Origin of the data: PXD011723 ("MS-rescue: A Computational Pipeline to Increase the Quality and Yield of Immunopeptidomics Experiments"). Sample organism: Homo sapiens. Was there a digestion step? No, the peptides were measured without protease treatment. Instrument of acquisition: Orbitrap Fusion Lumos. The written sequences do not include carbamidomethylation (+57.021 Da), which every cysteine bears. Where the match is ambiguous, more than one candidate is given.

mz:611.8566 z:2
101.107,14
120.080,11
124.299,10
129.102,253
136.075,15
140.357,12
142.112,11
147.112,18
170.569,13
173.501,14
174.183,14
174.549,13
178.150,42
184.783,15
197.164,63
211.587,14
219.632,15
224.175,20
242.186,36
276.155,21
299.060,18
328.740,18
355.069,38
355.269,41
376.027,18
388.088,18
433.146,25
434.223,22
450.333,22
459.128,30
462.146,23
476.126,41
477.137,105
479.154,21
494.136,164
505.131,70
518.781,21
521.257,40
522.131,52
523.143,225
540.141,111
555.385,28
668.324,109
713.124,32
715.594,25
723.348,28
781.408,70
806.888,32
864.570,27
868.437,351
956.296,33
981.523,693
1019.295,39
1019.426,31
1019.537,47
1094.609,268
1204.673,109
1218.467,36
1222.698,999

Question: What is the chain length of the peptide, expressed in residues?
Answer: Its length is 11 residues.

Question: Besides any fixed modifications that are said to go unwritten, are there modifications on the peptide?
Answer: No, nothing to report.

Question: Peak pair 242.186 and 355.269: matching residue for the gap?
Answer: Subtraction gives 113.083, which matches the residue mass of leucine or isoleucine (L/I) (113.084).

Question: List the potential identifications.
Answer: {"KIISIFSGTEK": "secure"}

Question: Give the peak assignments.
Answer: precursor 1222.698, y9 981.523, y8 868.437, y10 1094.609, y1-H2O 129.102, y6 668.324, y7 781.408, b3 355.269, y5 521.257, b2 242.186, b5 555.385, y4 434.223, y2 276.155, b2-H2O 224.175, y1 147.112, a1 101.107, Imm-F 120.080